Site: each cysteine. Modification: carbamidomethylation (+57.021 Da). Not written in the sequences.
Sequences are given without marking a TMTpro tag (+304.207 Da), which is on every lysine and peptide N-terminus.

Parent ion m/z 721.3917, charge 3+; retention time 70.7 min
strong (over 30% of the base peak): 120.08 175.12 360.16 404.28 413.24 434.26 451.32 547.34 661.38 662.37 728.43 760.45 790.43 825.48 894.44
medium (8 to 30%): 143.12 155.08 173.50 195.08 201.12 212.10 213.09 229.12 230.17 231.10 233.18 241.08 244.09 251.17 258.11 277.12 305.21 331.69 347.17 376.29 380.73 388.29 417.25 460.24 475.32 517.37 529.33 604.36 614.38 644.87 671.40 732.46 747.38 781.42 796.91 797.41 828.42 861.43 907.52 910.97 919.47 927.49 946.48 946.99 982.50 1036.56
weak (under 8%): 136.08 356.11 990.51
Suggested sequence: VAEGVFETEAPGGYK (prob. 99%)
Theoretical neutral mass: 2161.1552 Da; Mass error: -0.9 ppm; Share of listed intensity explained: 44%; Bond coverage: 12 of 14; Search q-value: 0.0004; Order not shown by the fragments: T8-A10
Peak assignments: 120.08 -> Imm-F | 136.08 -> Imm-Y | 212.10 -> internal PGG | 258.11 -> internal AEG | 305.21 -> intact tag | 376.29 -> a1 | 404.28 -> b1 | 413.24 -> y5++ | 451.32 -> y1 | 475.32 -> b2 | 604.36 -> b3 | 614.38 -> y2 | 661.38 -> b4 | 671.40 -> y3 | 728.43 -> y4 | 732.46 -> a5 | 760.45 -> b5 | 825.48 -> y5 | 907.52 -> b6 | 1036.56 -> b7

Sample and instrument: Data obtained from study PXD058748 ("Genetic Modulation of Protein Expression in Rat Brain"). This one is from Rattus norvegicus. Conditions of this sample: material: whole brain. Digestion protease: trypsin. Peptides were fragmented with HCD and the spectra were recorded on Orbitrap Fusion.